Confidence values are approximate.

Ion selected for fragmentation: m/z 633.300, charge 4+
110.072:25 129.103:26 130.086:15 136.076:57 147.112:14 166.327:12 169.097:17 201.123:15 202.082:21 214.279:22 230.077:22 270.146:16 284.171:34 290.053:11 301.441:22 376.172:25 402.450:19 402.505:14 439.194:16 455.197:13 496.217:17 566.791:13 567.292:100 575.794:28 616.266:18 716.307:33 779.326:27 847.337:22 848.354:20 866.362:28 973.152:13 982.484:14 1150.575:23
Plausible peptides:
- SERENYSANSLEPATNSLPADHK (prob. 90%)
Share of listed intensity explained: 66%; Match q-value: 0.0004; Precursor neutral mass: 2529.171 Da; Order not shown by the fragments: S1-N5, A8-E12, P13-A14, T15-L18, P19-D21
Identified fragments: 110.072 (immonium H); 129.103 (y1-H2O); 130.086 (y1-NH3); 136.076 (immonium Y); 147.112 (y1); 169.097 (int. PA); 201.123 (int. SL); 202.082 (int. NS); 270.146 (int. PAT); 284.171 (y2); 566.791 (y11-H2O^2+); 567.292 (y5); 575.794 (y11^2+); 616.266 (b5); 779.326 (b6); 848.354 (b7-H2O); 866.362 (b7); 982.484 (y9); 1150.575 (y11)

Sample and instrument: The analysed material came from Sus scrofa domesticus. Enzymatic digestion was performed using trypsin. Tandem mass spectra were obtained on Q Exactive HF by means of HCD fragmentation.